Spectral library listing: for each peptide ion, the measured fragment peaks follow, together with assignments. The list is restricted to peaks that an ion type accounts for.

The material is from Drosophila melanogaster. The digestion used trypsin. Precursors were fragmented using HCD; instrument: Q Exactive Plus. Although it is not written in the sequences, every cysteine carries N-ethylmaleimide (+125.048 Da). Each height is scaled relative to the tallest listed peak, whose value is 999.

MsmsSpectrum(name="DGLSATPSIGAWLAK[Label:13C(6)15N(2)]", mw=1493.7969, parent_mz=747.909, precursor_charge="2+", peakList={137.117: (174, "y1-H2O"), 155.127: (109, "y1"), 159.092: (65, "imm W"), 226.165: (71, "y2"), 258.145: (190, "a3"), 286.140: (240, "b3"), 355.162: (107, "b4-H2O"), 373.172: (118, "b4"), 426.199: (116, "b5-H2O"), 475.782: (92, "y9 2+"), 527.247: (151, "b6-H2O"), 545.257: (101, "b6"), 653.388: (97, "y6"), 738.903: (150, "precursor-H2O 2+"), 950.556: (999, "y9"), 1051.605: (293, "y10"), 1122.642: (138, "y11"), 1192.658: (94, "y12-NH3"), 1209.675: (267, "y12")})
Probability: 99%

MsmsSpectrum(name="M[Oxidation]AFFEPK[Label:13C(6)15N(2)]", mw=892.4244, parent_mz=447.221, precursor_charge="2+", peakList={70.066: (232, "imm P"), 84.045: (34, "imm E-H2O"), 102.055: (48, "imm E"), 120.081: (233, "imm F"), 137.117: (564, "y1-H2O"), 155.082: (50, "b2-CH4SO"), 155.127: (106, "y1"), 191.085: (440, "a2"), 219.080: (236, "b2"), 234.169: (125, "y2-H2O"), 252.180: (999, "y2"), 302.150: (42, "b3-CH4SO"), 338.183: (42, "y5 2+"), 363.212: (118, "y3-H2O"), 366.149: (124, "b3"), 381.223: (48, "y3"), 415.221: (777, "precursor-CH4SO 2+"), 438.708: (66, "precursor-NH3 2+"), 449.219: (19, "b4-CH4SO"), 528.292: (235, "y4"), 578.261: (101, "b5-CH4SO"), 675.360: (268, "y5"), 746.397: (95, "y6")})
Probability: 99%

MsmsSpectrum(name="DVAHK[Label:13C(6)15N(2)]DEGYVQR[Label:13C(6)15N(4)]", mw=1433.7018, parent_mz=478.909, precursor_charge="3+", peakList={101.072: (18, "imm Q"), 102.056: (24, "imm E"), 110.072: (98, "imm H"), 136.076: (101, "imm Y"), 181.109: (42, "internal AH-CO"), 185.128: (92, "y1"), 187.108: (999, "a2"), 197.092: (41, "b2-H2O"), 206.631: (30, "y3 2+"), 209.104: (230, "internal AH"), 215.103: (359, "b2"), 235.144: (63, "internal YV-CO"), 263.139: (21, "internal YV"), 274.175: (34, "internal HK[Label:13C(6)15N(2)]"), 288.163: (19, "y4 2+"), 313.186: (115, "y2"), 345.213: (28, "internal AHK[Label:13C(6)15N(2)]"), 383.864: (39, "y9 3+"), 402.192: (18, "b7 2+"), 407.543: (138, "y10 3+"), 412.254: (231, "y3"), 423.197: (22, "b4"), 440.566: (63, "y11 3+"), 460.239: (28, "internal AHK[Label:13C(6)15N(2)]D"), 472.904: (37, "precursor-H2O 3+"), 473.237: (41, "precursor-NH3 3+"), 506.763: (104, "y8 2+"), 566.285: (17, "y9-H2O 2+"), 575.289: (242, "y9 2+"), 601.805: (47, "y10-H2O 2+"), 610.811: (581, "y10 2+"), 632.340: (129, "y5"), 761.382: (68, "y6"), 860.398: (19, "b8"), 876.410: (124, "y7"), 1012.518: (148, "y8")})
Probability: 99%

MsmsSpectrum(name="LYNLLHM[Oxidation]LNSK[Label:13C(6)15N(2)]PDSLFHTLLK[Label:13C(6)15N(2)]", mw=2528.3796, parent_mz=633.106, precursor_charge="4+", peakList={233.165: (71, "y4-NH3 2+"), 249.160: (999, "a2"), 268.211: (119, "y2"), 277.155: (280, "b2"), 391.198: (257, "b3"), 482.344: (94, "y4"), 589.837: (335, "y10 2+"), 617.101: (72, "precursor-CH4SO 4+"), 619.402: (129, "y5"), 628.848: (79, "precursor-NH3 4+"), 629.099: (72, "precursor-NH3 4+ isotope"), 638.349: (279, "y16 3+"), 676.043: (186, "y17 3+"), 713.739: (153, "y18 3+"), 751.753: (795, "y19 3+"), 766.474: (121, "y6"), 806.107: (500, "y20 3+"), 856.496: (72, "y15-CH4SO 2+"), 888.492: (154, "y15 2+"), 925.021: (88, "y16-CH4SO 2+"), 957.019: (205, "y16 2+"), 966.586: (135, "y8"), 1013.565: (106, "y17 2+"), 1178.668: (505, "y10")})
Probability: 99%